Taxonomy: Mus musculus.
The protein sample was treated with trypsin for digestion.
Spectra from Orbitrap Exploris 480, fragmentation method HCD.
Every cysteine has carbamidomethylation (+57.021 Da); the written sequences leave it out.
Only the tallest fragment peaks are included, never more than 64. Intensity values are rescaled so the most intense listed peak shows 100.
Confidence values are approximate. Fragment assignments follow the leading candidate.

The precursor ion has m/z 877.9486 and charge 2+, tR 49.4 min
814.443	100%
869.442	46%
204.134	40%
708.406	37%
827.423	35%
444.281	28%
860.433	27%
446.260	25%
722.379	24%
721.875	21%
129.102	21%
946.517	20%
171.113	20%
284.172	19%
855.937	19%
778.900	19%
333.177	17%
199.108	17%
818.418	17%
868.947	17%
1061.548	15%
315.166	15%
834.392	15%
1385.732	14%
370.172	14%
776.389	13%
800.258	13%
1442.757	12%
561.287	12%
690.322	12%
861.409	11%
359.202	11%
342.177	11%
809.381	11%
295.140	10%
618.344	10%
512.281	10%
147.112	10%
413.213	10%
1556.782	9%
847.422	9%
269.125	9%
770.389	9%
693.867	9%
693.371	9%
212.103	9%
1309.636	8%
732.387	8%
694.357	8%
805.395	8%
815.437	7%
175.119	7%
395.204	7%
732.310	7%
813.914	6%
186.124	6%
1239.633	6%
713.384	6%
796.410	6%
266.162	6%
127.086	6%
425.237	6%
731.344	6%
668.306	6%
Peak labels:
869.442 precursor-NH3++
204.134 y2
827.423 y15++
446.260 y4
722.379 y13++ iso1
721.875 y13++
129.102 y1-H2O
946.517 y8
171.113 a2
778.900 y14++
333.177 y3
199.108 b2
818.418 y7
868.947 precursor-H2O++
1061.548 y9
315.166 y3-H2O
1385.732 y12
370.172 b4
776.389 b14++
1442.757 y13
561.287 y5
690.322 y6
342.177 a4
809.381 b8
295.140 b3-H2O
147.112 y1
1556.782 y14
269.125 int(PNG)
770.389 y14-NH3++
693.867 y12++ iso1
693.371 y12++
212.103 int(PN)
1309.636 b12
694.357 b7
186.124 y2-H2O
Candidate peptides: {"TPNGPNIDKKEDLEGK": 0.99}
Modifications: none
Theoretical neutral mass: 1753.8846 Da
Precursor error: -1.1 ppm
Intensity explained: 57%
Backbone bonds with an ion: 13 of 15
Protein match: Heat shock protein 105 kDa (Hsph1, Q61699)
Protein's organism: Mus musculus
Observed mass: 1753.883 Da
Order taken from the database: P5-I7